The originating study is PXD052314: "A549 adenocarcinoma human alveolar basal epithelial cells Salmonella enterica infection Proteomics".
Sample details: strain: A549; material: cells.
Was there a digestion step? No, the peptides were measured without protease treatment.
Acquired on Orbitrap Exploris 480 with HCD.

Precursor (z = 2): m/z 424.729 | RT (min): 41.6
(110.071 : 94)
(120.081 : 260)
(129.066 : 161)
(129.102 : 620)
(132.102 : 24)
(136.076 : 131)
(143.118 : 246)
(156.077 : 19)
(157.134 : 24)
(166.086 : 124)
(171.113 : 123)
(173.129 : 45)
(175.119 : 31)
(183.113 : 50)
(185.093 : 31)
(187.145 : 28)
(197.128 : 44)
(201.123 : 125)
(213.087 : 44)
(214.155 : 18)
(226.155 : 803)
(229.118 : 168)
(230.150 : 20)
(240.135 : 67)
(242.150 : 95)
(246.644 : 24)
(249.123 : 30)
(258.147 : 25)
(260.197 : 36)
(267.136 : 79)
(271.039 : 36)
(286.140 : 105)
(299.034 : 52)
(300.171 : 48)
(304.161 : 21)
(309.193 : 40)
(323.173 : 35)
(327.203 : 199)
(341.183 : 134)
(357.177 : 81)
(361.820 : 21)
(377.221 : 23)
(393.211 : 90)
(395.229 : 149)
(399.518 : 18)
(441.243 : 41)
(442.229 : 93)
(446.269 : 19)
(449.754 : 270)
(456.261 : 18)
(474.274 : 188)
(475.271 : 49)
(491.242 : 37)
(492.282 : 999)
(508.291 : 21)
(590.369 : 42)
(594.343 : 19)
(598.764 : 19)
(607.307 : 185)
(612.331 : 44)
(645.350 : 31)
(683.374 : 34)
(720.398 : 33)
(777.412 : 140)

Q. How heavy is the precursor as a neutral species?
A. 847.443 Da, which is the difference m/z − 1.00728 multiplied by 2.

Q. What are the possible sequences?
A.
1) AGLDPKTF [firm, 99%]

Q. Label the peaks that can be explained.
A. imm F at 120.081 | b2 at 129.066 | y1 at 166.086 | a3 at 214.155 | b3 at 242.150 | y4(2+) at 246.644 | y2-H2O at 249.123 | y2 at 267.136 | internal GLD at 286.140 | y5(2+) at 304.161 | internal PKT-H2O at 309.193 | internal PKT at 327.203 | internal DPK at 341.183 | b4 at 357.177 | y3-H2O at 377.221 | y3 at 395.229 | internal DPKT at 442.229 | y4-H2O at 474.274 | y4 at 492.282 | y5 at 607.307 | b7 at 683.374 | y6 at 720.398 | y7 at 777.412

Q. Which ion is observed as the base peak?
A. m/z 492.282 is labelled y4, which refers to the last 4 residues (PKTF), charge 1+.